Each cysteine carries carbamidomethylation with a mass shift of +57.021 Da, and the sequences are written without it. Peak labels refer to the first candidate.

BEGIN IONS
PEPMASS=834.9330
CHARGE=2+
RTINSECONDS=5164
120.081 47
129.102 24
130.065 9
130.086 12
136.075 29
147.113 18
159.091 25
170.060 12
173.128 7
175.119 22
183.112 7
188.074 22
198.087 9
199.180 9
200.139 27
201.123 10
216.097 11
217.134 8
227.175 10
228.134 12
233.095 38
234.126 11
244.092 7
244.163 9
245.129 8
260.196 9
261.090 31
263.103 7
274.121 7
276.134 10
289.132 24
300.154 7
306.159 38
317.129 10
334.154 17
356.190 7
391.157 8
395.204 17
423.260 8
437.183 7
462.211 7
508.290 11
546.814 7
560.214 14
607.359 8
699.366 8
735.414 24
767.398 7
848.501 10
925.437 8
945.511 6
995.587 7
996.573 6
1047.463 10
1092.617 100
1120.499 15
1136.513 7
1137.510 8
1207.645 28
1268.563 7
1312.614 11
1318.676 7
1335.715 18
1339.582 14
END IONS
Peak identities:
y1 175.119
y3 395.204
y4 508.290
y5 607.359
y6 735.414
y7 848.501
y8 995.587
y9 1092.617
y9++ 546.814
y10 1207.645
y11 1335.715
b2 334.154
b3 462.211
y11-NH3 1318.676
b4-NH3 560.214
a2 306.159
int QV-CO 200.139
int QD-CO 216.097
int PF-CO 217.134
int QV 228.134
int QD 244.092
int PF 245.129
int FQ 276.134
imm F 120.081
imm Y 136.075
imm W 159.091
Best hit: WFQDPFIQVIGYR (99%)
Calculated monoisotopic mass: 1667.8460 Da
Error: +3.3 ppm
Explained intensity: 54%
Cleavages seen: 10 of 12
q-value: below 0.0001
Neutral mass: 1667.851 Da
Order not shown by the fragments: W1-F2, G11-Y12

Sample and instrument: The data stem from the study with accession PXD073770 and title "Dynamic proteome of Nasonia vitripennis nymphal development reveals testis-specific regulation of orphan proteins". organism=Nasonia vitripennis. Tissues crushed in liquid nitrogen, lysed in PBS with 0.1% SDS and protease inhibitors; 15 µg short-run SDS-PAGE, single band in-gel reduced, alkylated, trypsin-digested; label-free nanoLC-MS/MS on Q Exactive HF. Proteins were proteolysed with trypsin. The measurements were made on Q Exactive HF.